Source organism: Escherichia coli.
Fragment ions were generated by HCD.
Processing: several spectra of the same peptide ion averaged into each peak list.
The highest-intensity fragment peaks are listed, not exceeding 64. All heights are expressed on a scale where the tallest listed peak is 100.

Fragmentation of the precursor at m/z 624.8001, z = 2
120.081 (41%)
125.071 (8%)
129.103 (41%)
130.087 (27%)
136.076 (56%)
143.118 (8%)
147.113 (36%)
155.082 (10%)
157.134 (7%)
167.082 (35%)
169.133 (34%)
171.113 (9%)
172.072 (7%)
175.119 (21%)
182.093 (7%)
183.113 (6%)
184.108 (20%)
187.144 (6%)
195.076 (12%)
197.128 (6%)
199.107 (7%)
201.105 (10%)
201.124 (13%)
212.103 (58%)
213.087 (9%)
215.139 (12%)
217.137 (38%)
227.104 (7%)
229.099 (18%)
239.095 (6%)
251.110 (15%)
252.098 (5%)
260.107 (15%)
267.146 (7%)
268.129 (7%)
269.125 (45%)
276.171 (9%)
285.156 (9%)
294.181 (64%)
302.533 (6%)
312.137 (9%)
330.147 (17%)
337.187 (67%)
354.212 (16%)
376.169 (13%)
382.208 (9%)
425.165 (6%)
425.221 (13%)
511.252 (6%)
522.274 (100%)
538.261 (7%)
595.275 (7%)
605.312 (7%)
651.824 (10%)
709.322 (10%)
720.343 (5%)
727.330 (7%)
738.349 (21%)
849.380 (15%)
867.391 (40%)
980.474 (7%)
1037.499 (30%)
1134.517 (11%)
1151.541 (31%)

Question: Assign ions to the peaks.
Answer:
147.11	y1+ +K
294.18	y2+ +F
425.22	y3+ +M
522.27	y4+ +P
738.35	y6+ +DT
867.39	y7+ +E
980.47	y8+ +L
1037.50	y9+ +G
1151.54	y10+ +N
212.10	b2+ +PN
269.13	b3+ +G
382.21	b4+ +L
511.25	b5+ +E
727.33	b7+ +DT
129.10	y1-H2O+
130.09	y1-NH3+
276.17	y2-H2O+
605.31	y5-H2O+
720.34	y6-H2O+
849.38	y7-H2O+
1134.52	y10-NH3+
195.08	b2-NH3+
252.10	b3-NH3+
184.11	a2+
354.21	a4+
143.12	int. GL-CO
171.11	int. GL
172.07	int. NG
199.11	int. TP
201.11	int. PM-CO
229.10	int. PM
285.16	int. NGL
312.14	int. TPM-H2O
330.15	int. TPM
376.17	int. PMF
120.08	immonium F

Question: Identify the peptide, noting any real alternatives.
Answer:
#1 PNGLEDTPMFK: very high, 99%